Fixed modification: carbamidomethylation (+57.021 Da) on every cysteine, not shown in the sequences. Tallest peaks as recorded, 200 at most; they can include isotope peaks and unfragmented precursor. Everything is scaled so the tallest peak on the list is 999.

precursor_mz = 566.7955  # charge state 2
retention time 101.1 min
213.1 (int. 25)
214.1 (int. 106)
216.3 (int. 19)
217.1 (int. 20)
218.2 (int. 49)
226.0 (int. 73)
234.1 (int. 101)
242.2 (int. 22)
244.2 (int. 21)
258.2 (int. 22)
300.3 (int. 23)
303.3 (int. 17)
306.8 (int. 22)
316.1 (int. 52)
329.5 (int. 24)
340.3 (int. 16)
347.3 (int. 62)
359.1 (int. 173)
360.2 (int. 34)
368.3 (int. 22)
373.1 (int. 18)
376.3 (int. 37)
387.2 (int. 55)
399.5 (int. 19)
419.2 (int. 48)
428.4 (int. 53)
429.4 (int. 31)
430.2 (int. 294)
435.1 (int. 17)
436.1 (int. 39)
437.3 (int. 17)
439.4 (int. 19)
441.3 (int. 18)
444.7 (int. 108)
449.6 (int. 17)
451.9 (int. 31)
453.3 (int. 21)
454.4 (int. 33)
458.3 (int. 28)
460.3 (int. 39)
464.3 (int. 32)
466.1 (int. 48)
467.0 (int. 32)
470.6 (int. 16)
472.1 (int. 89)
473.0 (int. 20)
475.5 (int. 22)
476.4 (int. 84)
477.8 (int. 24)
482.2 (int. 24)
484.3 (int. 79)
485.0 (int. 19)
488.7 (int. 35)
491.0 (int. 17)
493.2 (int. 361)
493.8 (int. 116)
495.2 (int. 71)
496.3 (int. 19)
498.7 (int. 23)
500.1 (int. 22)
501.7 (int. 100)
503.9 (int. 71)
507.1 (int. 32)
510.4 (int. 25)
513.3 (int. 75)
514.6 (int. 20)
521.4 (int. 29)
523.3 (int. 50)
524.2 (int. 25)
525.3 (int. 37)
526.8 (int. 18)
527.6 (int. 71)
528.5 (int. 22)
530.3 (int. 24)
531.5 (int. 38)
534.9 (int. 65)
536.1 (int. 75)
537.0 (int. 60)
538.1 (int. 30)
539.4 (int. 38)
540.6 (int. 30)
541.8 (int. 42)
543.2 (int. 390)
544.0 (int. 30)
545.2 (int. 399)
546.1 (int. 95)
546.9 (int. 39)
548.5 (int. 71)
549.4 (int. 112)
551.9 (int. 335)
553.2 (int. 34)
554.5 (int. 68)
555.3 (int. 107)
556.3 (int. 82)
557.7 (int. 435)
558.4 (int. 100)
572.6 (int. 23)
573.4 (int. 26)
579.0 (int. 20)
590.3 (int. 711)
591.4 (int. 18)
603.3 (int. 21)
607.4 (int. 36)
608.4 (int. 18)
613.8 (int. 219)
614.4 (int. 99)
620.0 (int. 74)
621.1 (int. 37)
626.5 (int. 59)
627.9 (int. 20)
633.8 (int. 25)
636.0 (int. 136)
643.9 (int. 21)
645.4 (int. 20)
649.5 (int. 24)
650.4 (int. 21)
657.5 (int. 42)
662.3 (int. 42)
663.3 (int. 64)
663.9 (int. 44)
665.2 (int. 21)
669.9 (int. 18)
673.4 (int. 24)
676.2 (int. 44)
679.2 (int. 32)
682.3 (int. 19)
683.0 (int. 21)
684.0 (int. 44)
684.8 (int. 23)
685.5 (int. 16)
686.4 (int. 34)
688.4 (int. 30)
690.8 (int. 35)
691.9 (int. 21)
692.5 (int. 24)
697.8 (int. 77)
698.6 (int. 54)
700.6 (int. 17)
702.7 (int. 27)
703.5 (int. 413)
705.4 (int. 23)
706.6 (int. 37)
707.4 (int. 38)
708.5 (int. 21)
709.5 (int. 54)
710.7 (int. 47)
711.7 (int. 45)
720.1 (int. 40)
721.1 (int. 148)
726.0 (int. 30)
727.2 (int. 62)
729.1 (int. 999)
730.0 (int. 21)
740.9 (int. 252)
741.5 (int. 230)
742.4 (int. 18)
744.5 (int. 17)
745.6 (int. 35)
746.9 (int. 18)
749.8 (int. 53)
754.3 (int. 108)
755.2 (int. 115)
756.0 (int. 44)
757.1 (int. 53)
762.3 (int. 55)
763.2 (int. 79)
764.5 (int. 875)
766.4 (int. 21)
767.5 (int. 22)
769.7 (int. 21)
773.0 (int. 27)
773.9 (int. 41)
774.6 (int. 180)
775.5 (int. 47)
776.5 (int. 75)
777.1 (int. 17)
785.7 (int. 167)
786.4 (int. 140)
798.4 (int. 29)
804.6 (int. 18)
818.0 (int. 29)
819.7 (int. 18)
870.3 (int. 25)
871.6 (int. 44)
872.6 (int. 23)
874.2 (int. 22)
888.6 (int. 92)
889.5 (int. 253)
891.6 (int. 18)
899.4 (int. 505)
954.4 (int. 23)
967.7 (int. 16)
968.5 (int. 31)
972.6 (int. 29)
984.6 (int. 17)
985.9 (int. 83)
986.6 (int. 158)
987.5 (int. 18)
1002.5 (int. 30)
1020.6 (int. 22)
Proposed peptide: (+43.01)-SLDAINELSK
Probability: 90%
Runners-up: none found
Modified residues: carbamylation on the N-terminus
Molecular formula: C47H81N13O19
Calculated monoisotopic mass: 1131.5772 Da
Precursor mass error: -0.6 ppm
Matched intensity: 28%
Protein: Uncharacterized protein YqaP (yqaP, P45913)
Position in protein: 38-47
Organism: Bacillus subtilis
Observed mass: 1131.576 Da
Stretches of unproven order: none
Marked peaks: y2 (234.1); y3 (347.3); y4 (476.4); y5 (590.3); y6 (703.5); y7 (774.6); y8 (889.5); y9 (1002.5); y9++ (501.7); b2 (244.2); b3 (359.1); b4 (430.2); b5 (543.2); b7 (786.4); b8 (899.4); b9 (986.6); prec-H2O++ (557.7); b3 isotope (360.2); b5 isotope (544.0); y5 isotope (591.4); y7 isotope (775.5); b9 isotope (987.5)

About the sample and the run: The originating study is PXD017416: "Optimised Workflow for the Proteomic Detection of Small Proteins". Source species: Bacillus subtilis subsp. subtilis str. 168. Sample conditions: strain: 168 trp+; material: cells; extract: Lys-C digest; method: LTQ Orbitrap Elite, CID. MS/MS fragmentation: CID. Fragments were measured at unit resolution, so match them within 0.5 m/z.